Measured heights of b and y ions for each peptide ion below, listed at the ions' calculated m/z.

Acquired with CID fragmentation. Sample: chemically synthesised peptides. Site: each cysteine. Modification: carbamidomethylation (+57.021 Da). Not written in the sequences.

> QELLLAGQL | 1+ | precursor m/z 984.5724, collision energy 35
371.193 5 b3
388.219 3 y4
484.277 9 b4
501.303 20 y5
597.361 20 b5
614.387 13 y6
668.398 37 b6
725.419 19 b7
727.471 10 y7
853.478 100 b8
856.514 23 y8

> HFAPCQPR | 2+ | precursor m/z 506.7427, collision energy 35
272.172 2 y2
285.135 64 b2
329.160 8 y5 2+
356.172 13 b3
438.213 2 y7 2+
560.261 1 y4
657.314 59 y5
728.351 100 y6
741.314 3 b6
875.419 28 y7

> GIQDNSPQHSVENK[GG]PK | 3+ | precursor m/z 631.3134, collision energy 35
244.166 3 y2
299.171 8 b3
414.198 3 b4
486.303 5 y3
526.778 6 y8 2+
528.241 6 b5
532.741 5 b10 2+
582.276 32 b11 2+
590.807 5 y9 2+
600.346 13 y4
615.273 11 b6
639.333 22 y10 2+
646.797 5 b12 2+
682.849 32 y11 2+
703.818 3 b13 2+
712.326 3 b7
729.389 41 y5
739.871 27 y12 2+
797.384 100 y13 2+
828.457 3 y6
861.414 46 y14 2+
915.489 3 y7

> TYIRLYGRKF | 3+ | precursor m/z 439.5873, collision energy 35
166.086 2 y1
265.118 5 b2
405.729 2 b6 2+
470.280 5 y7 2+
507.304 3 y4
526.822 100 y8 2+
576.338 4 b9 2+
608.353 12 y9 2+

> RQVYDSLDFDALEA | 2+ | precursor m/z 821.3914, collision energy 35
332.182 1 y3
384.235 3 b3
518.246 2 y5
547.299 3 b4
620.286 8 b10 2+
655.804 16 b11 2+
662.326 6 b5
665.314 4 y6
712.346 22 b12 2+
749.358 3 b6
776.868 100 b13 2+
780.341 7 y7
862.442 9 b7
893.425 1 y8
977.469 8 b8
980.457 3 y9
1095.484 1 y10
1124.537 11 b9
1239.564 7 b10
1258.547 2 y11
1310.601 6 b11
1423.685 8 b12

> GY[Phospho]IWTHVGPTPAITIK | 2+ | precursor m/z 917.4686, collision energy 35
301.058 5 b2
361.245 9 y3
414.142 9 b3
449.274 1 y9 2+
474.329 5 y4
497.713 1 b8 2+
545.366 3 y5
546.239 1 b9 2+
567.338 6 y11 2+
596.763 1 b10 2+
600.222 9 b4
617.861 7 y12 2+
642.419 23 y6
645.289 1 b11 2+
680.808 2 b12 2+
701.269 12 b5
710.901 11 y13 2+
737.350 5 b13 2+
743.466 4 y7
767.443 9 y14 2+
787.874 8 b14 2+
838.328 22 b6
840.519 29 y8
844.416 8 b15 2+
888.958 30 y15 2+
897.540 100 y9
937.397 54 b7
994.418 25 b8
996.609 35 y10
1091.471 2 b9
1133.668 35 y11
1192.519 9 b10
1234.715 18 y12
1289.571 1 b11
1360.609 11 b12
1420.795 4 y13
1473.693 21 b13
1574.740 3 b14
1687.824 6 b15

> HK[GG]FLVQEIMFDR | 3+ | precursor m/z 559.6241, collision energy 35
175.119 6 y1
284.631 3 y4 2+
290.146 7 y2
320.682 2 b4 2+
341.173 6 y5 2+
370.216 20 b5 2+
380.204 5 b2
405.694 5 y6 2+
434.245 34 b6 2+
437.214 62 y3
469.724 18 y7 2+
498.767 69 b7 2+
519.258 11 y8 2+
527.273 14 b3
568.255 100 y4
575.800 2 y9 2+
620.829 34 b9 2+
640.357 12 b4
649.334 5 y10 2+
681.339 48 y5
694.363 8 b10 2+
739.425 34 b5
751.877 14 b11 2+
770.403 3 y11 2+
810.381 45 y6
867.484 10 b6
938.440 14 y7
996.526 7 b7
1109.610 1 b8

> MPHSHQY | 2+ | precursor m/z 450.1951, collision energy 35
182.081 2 y1
229.101 1 b2
310.140 2 y2
336.148 100 y5 2+
359.658 6 b6 2+
384.675 4 y6 2+
534.231 2 y4
590.250 3 b5
671.290 4 y5
768.342 1 y6